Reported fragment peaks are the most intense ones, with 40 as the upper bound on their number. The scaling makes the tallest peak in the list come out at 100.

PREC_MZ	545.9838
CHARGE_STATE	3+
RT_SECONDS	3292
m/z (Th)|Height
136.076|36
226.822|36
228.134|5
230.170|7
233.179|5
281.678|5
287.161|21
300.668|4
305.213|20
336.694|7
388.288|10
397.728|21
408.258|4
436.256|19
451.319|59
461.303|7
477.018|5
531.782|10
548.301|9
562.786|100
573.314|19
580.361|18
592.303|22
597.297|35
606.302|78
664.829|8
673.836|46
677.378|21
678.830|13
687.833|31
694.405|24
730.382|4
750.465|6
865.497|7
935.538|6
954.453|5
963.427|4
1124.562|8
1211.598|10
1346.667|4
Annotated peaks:
451.32,y1+ +K(tmtpro)
750.47,y4+ +GEI
865.50,y5+ +D
436.26,b1+ +(tmtpro)-M
573.31,b2+ +H
287.16,b2++
336.69,b3++ +V
408.26,a1+
305.21,cleaved tag
Suggested sequence: (tmtpro)-MHVVDGEIK(tmtpro)
Confidence in the match: high
Other candidates: nothing close
PTMs: a TMTpro tag on the N-terminus and a TMTpro tag on K9
Elemental formula: C60[13C]14H124N14[15N]4O20S
Precursor mass error: -0.9 ppm
Share of listed intensity explained: 21%
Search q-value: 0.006
Neutral mass: 1634.930 Da

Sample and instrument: The proteins had been digested by trypsin. The mass spectrometer was Orbitrap Fusion Lumos.